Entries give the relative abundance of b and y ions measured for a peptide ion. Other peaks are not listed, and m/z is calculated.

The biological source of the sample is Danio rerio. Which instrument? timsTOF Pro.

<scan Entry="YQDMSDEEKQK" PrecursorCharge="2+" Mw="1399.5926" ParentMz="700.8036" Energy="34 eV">
<x>532.309 292.129 407.156 776.378 1109.478 403.266 661.352 1237.536 863.411 994.451 869.298</x>
<i>1.000 0.774 0.758 0.677 0.613 0.581 0.468 0.387 0.355 0.177 0.161</i>
<assignment>"y4" "b2" "b3" "y6" "y9" "y3" "y5" "y10" "y7" "y8" "b7"</assignment>
</scan>

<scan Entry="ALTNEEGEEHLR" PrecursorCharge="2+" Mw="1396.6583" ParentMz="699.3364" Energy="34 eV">
<x>715.326 425.262 683.347 869.411 740.369 529.262 554.305 1213.544 998.454 1112.497 1223.554</x>
<i>1.000 0.724 0.638 0.586 0.500 0.414 0.345 0.224 0.172 0.172 0.155</i>
<assignment>"b7" "y3" "y5" "y7" "y6" "b5" "y4" "y10" "y8" "y9" "b11"</assignment>
</scan>

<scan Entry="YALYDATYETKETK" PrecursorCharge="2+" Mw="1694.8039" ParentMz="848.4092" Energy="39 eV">
<x>348.192 235.108 511.255 1185.563 505.298 898.452 626.282 1348.627 1070.536 735.388 606.346 248.160 377.203 697.319 961.430 798.367 999.499</x>
<i>1.000 0.789 0.504 0.374 0.358 0.317 0.293 0.293 0.285 0.244 0.195 0.106 0.081 0.081 0.081 0.073 0.073</i>
<assignment>"b3" "b2" "b4" "y10" "y4" "y7" "b5" "y11" "y9" "y6" "y5" "y2" "y3" "b6" "b8" "b7" "y8"</assignment>
</scan>

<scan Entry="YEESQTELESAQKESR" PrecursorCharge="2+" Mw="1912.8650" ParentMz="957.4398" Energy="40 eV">
<x>934.459 509.188 805.416 422.156 519.289 738.294 1405.692 647.347</x>
<i>1.000 0.935 0.639 0.394 0.394 0.377 0.213 0.197</i>
<assignment>"y8" "b4" "y7" "b3" "y4" "b6" "y12" "y5"</assignment>
</scan>

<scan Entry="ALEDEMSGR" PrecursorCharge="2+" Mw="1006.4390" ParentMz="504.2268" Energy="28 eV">
<x>694.282 579.255 450.213 936.409 833.335 319.172 232.140 429.198 823.325</x>
<i>1.000 0.902 0.744 0.646 0.610 0.463 0.317 0.110 0.110</i>
<assignment>"y6" "y5" "y4" "y8" "b8" "y3" "y2" "b4" "y7"</assignment>
</scan>

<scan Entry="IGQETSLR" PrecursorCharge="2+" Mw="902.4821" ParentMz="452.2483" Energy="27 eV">
<x>529.262 288.203 476.283 375.235 790.405 733.384 605.325</x>
<i>1.000 0.758 0.661 0.597 0.564 0.339 0.290</i>
<assignment>"b5" "y2" "y4" "y3" "y7" "y6" "y5"</assignment>
</scan>

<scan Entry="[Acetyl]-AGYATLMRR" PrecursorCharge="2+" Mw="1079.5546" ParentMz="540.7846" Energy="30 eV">
<x>334.140 910.493 462.261 747.429 676.392 405.177 506.225 906.450 331.220 967.514 750.349 575.345</x>
<i>1.000 0.645 0.634 0.602 0.505 0.430 0.333 0.323 0.301 0.215 0.140 0.097</i>
<assignment>"b3" "y7" "y3" "y6" "y5" "b4" "b5" "b8" "y2" "y8" "b7" "y4"</assignment>
</scan>